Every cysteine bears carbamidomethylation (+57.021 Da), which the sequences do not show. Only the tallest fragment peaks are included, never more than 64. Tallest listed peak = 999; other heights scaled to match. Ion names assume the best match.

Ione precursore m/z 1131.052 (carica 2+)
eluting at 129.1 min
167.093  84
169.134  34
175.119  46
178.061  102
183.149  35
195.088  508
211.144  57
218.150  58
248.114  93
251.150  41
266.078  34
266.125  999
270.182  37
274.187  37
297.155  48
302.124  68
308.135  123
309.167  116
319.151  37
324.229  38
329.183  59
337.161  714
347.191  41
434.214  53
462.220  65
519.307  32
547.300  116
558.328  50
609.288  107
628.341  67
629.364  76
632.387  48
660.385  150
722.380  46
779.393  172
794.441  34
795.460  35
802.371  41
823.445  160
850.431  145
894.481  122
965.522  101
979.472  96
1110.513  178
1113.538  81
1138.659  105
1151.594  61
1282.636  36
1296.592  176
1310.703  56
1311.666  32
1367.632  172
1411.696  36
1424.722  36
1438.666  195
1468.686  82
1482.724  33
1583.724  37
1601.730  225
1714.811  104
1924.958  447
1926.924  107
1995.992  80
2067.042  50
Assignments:
* 218.150 = y2
* 347.191 = y3
* 462.220 = y4
* 609.288 = y5
* 722.380 = y6
* 779.393 = y7
* 850.431 = y8
* 979.472 = y9
* 1110.513 = y10
* 1296.592 = y11
* 1367.632 = y12
* 1438.666 = y13
* 1601.730 = y14
* 1714.811 = y15
* 1924.958 = y17
* 1995.992 = y18
* 2067.042 = y19
* 195.088 = b2
* 266.125 = b3
* 337.161 = b4
* 434.214 = b5
* 547.300 = b6
* 660.385 = b7
* 823.445 = b8
* 894.481 = b9
* 965.522 = b10
* 1151.594 = b11
* 1282.636 = b12
* 1411.696 = b13
* 1482.724 = b14
* 329.183 = y3-H2O
* 1583.724 = y14-H2O
* 248.114 = b3-H2O
* 319.151 = b4-H2O
* 167.093 = a2
* 309.167 = a4
* 519.307 = a6
* 632.387 = a7
* 183.149 = internal PI-CO
* 211.144 = internal PI
* 324.229 = internal PIL
* 558.328 = internal PILYA
* 629.364 = internal PILYAA
ID: GHAAPILYAAWMEAGLFDEAK
Certainty: almost certain
Mods: none
Chemical formula: C105H153N25O29S
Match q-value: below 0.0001
Protein match: transketolase (NEMVEDRAFT_v1g162417, A7RT86)
Taxon: Nematostella vectensis
Precursor neutral mass: 2260.089 Da
Order not fixed by the main ion series: G1-H2, A20-K21

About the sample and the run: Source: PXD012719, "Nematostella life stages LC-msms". This sample is of Nematostella vectensis origin. The digestion used trypsin. MS instrument: Q Exactive | fragmentation: HCD.